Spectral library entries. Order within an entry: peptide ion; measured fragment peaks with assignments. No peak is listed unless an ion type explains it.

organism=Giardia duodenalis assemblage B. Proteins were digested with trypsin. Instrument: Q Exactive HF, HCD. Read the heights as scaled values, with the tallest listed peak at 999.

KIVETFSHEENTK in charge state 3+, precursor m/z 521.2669
110.071 138 [imm H]
120.081 135 [imm F]
129.102 999 [y1-H2O]
130.086 89 [y1-NH3]
147.113 150 [y1]
185.165 175 [internal IV-CO]
201.123 112 [internal VE-CO]
213.159 117 [internal IV]
224.176 50 [b2-H2O]
225.098 31 [internal SH]
225.159 72 [b2-NH3]
229.118 127 [internal VE]
231.098 33 [internal ET]
242.185 26 [b2]
248.160 73 [y2]
312.156 40 [internal VET-H2O]
330.165 63 [internal VET]
362.204 63 [y3]
379.177 46 [y6++]
491.249 55 [y4]
546.745 35 [y9++]
602.269 61 [y5-H2O]
611.262 31 [y10++]
620.292 135 [y5]
660.804 82 [y11++]
757.344 103 [y6]
844.379 152 [y7]
991.433 68 [y8]
1092.479 118 [y9]
1221.518 76 [y10]
Confidence: 99%

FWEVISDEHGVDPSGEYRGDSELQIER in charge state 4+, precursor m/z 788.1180
229.118 131 [internal EV]
249.098 39 [internal EH-H2O]
267.108 63 [internal EH]
306.160 926 [a2]
334.155 885 [b2]
342.205 46 [internal EVI]
409.182 46 [internal HGVD]
415.200 75 [internal WEV]
463.198 386 [b3]
469.166 38 [internal SDEH]
562.266 84 [b4]
658.388 47 [y5]
683.344 161 [y11++]
715.334 55 [y19+++]
825.704 80 [y22+++]
859.408 37 [b7-H2O]
863.405 128 [y23+++]
868.416 999 [y15++]
874.460 170 [y7]
896.434 60 [y24+++]
925.933 115 [y16++]
939.431 88 [y25+++]
939.772 167 [y25+++ iso1]
966.445 53 [y17-H2O++]
975.466 66 [y17++]
1003.979 258 [y18++]
1046.518 54 [y9]
1072.506 115 [y19++]
1238.053 110 [y22++]
Confidence: 99%

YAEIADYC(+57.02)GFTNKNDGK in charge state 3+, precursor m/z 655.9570
136.075 999 [imm Y]
147.112 111 [y1]
186.124 72 [y2-H2O]
201.086 82 [internal AE]
204.134 167 [y2]
207.112 573 [a2]
215.138 158 [internal EI-CO]
235.107 441 [b2]
243.133 39 [internal EI]
300.156 48 [internal IAD]
314.169 43 [internal AEI]
319.162 41 [y3]
364.150 190 [b3]
433.203 74 [y4]
561.300 52 [y5]
570.756 87 [y10++]
652.289 144 [y11++]
675.343 69 [y6]
709.801 112 [y12++]
745.315 223 [y13++]
776.391 116 [y7]
801.863 106 [y14++]
857.379 67 [y15-H2O++]
866.382 76 [y15++]
901.904 46 [y16++]
923.456 64 [y8]
980.480 212 [y9]
1140.506 152 [y10]
1303.567 46 [y11]
1418.590 54 [y12]
1489.624 52 [y13]
Confidence: 99%

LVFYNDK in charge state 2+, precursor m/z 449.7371
72.081 311 [imm V]
84.081 129 [imm K-NH3]
86.097 999 [imm L/I]
87.056 32 [imm N]
88.040 22 [imm D]
120.081 208 [imm F]
129.102 168 [y1-H2O]
130.086 55 [y1-NH3]
136.076 193 [imm Y]
147.112 105 [y1]
185.165 555 [a2]
213.160 134 [b2]
262.139 75 [y2]
283.144 81 [internal FY-CO]
311.137 36 [internal FY]
359.156 45 [y3-NH3]
376.183 133 [y3]
539.242 84 [y4]
540.211 19 [internal FYND]
686.313 214 [y5]
785.382 30 [y6]
Confidence: 99%